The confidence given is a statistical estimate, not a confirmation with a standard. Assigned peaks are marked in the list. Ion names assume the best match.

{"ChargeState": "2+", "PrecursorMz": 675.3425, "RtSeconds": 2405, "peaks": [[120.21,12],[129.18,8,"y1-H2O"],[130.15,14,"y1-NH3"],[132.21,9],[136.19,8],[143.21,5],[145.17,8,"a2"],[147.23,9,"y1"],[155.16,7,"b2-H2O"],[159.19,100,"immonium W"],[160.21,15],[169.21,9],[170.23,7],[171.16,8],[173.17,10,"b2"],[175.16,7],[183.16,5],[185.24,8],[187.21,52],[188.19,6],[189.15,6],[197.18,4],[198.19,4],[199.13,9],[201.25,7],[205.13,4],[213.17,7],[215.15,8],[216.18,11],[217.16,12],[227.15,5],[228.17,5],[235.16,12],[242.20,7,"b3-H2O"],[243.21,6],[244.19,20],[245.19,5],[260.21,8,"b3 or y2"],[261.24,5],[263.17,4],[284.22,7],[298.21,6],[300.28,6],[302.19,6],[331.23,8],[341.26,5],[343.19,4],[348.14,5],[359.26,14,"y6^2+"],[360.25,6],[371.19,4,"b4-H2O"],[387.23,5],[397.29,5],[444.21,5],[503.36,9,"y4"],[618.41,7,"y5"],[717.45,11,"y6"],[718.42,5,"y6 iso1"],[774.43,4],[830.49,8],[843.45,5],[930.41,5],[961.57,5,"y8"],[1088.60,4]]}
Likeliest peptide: ATSEMIVDGWLK (0.99)
Modified residues: none | Error: +0.6 ppm | Matched intensity: 37% | Cleavages seen: 6 of 11 | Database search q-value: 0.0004 | Source protein: 4-coumarate--CoA ligase 1 isoform X1 (726040, A0A7M7LIF8) | Protein positions: 454-465 | Species: Apis mellifera | Measured neutral mass: 1348.670 Da

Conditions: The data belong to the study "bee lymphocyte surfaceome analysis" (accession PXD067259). Origin (species): Apis mellifera. The digest was prepared with trypsin. Mass spectrometer: Orbitrap Exploris 240. Fragmentation method: HCD. Expect fragment mass errors of up to 0.5 m/z.